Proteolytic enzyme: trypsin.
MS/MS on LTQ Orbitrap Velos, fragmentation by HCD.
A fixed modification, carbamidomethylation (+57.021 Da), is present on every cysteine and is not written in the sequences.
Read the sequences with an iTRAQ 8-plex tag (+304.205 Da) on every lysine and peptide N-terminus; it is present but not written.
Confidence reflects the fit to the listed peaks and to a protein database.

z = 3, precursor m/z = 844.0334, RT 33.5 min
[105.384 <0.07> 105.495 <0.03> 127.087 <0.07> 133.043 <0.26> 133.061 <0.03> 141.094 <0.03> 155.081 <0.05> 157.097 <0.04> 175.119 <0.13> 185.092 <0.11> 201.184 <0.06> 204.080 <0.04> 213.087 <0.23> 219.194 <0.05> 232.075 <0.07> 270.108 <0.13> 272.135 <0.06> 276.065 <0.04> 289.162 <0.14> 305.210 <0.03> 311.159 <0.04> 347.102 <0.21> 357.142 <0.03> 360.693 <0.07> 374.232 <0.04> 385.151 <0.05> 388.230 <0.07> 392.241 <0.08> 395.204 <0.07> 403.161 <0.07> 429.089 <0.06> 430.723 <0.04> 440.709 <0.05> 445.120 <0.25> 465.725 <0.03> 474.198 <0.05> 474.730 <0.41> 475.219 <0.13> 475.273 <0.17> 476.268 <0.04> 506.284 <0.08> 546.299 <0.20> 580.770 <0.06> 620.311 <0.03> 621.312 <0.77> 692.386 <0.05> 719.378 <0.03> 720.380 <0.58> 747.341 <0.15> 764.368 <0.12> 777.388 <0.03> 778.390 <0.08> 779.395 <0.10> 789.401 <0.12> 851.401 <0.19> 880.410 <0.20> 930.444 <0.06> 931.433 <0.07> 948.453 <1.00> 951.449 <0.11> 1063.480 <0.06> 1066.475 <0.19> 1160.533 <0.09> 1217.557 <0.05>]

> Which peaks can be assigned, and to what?
y1	175.12
y2	289.16
y3	388.23
y5	546.30
y6	764.37
y7	851.40
y8	948.45
y8++	474.73
y9	1063.48
y10	1160.53
y10++	580.77
y11	1217.56
b1	392.24
b2	506.28
b3	621.31
b4	720.38
b5	880.41
b6	951.45
b7	1066.48
y2-NH3	272.14
y6-NH3	747.34
y8-H2O	930.44
y8-NH3	931.43
y8-H2O++	465.73
a4	692.39
internal GP-CO	127.09
internal GP	155.08
internal PS-CO	157.10
internal PS	185.09
internal CA-CO	204.08
internal PD	213.09
internal CA	232.08
internal GPD	270.11
internal DC	276.07
internal CAD	347.10
internal SGPD	357.14
internal PSW(+31.99)-H2O	385.15
internal PSW(+31.99)	403.16
internal PSW(+31.99)A	474.20
imm(C(cam))	133.04
cleaved tag	305.21

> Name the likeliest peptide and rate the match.
SNDVCADCSGPDPSW(+31.99)ASVNR
Confidence: 90%
Other possibilities: n/a

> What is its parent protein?
ARF GTPase-activating protein GIT2 (Git2, Q66H91, Rattus norvegicus), residues 7 to 26.

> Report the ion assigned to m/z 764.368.
Assignment for m/z 764.368: y6, i.e. the last 6 residues (WASVNR), charge 1+.